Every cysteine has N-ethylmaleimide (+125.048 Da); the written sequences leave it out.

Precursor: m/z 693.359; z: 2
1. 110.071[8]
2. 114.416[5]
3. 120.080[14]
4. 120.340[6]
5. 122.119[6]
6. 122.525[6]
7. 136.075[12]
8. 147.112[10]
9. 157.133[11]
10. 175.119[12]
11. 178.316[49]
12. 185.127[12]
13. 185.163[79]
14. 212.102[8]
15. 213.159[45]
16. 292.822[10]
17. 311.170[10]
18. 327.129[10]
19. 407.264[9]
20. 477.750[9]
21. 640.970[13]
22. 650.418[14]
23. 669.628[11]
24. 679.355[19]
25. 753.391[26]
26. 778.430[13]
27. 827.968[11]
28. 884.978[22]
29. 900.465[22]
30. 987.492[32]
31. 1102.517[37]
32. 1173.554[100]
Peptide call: VLADSFSMQLFK (confident)
Mods: none; Theoretical neutral mass: 1384.7061 Da; Matched intensity: 61%; Bond coverage: 7 of 11; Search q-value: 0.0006; Termini: one end was not made by the enzyme; Residues whose order the peaks leave open: V1-L2, S7-Q9, L10-F11
Fragment annotation: imm F (120.080) | y1 (147.112) | int LA-CO (157.133) | int LA (185.127) | a2 (185.163) | b2 (213.159) | y3 (407.264) | y6 (753.391) | y7 (900.465) | y8 (987.492) | y9 (1102.517) | y10 (1173.554)

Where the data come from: The study's record names Yarrowia lipolytica and Rhodotorula toruloides. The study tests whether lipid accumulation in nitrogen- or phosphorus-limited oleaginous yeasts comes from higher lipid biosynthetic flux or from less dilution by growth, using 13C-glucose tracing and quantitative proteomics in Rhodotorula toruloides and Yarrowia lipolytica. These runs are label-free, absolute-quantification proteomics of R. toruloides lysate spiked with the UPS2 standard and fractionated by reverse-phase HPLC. Experimental condition: strain: IFO0880; material: cells; method: label-free data-dependent acquisition, Orbitrap Fusion Lumos. Peptides were produced with trypsin as the protease. Fragmentation = HCD.